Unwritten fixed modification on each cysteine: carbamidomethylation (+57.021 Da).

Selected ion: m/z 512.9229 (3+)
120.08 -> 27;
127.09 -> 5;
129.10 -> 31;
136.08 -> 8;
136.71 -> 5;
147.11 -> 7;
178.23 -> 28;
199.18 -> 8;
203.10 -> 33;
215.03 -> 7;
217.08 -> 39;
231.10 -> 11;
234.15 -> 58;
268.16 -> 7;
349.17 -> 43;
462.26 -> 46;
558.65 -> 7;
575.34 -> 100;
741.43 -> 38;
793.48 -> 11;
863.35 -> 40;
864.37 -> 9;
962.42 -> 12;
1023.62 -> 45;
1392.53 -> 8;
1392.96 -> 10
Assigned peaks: 120.08: imm F; 129.10: y1-H2O; 147.11: y1; 217.08: a2; 234.15: y2; 349.17: y3; 462.26: y4; 575.34: y5; 863.35: b8; 962.42: b9
Peptide: DENGKGDFVLIDSK
Match probability: 0.90
Other candidates: none
Stretches of unproven order: D1-F8

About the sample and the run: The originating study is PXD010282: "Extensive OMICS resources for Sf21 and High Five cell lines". Species in the dataset: Spodoptera frugiperda and Trichoplusia ni. The sample: strain: High Five; material: cells; extract: tryptic peptides, high pH reversed-phase prefractionated; method: MaxQuant Andromeda peak list, HCD FTMS. The enzyme used for digestion was trypsin. Where isotope peaks gave a fragment's charge, it was converted to its singly charged m/z.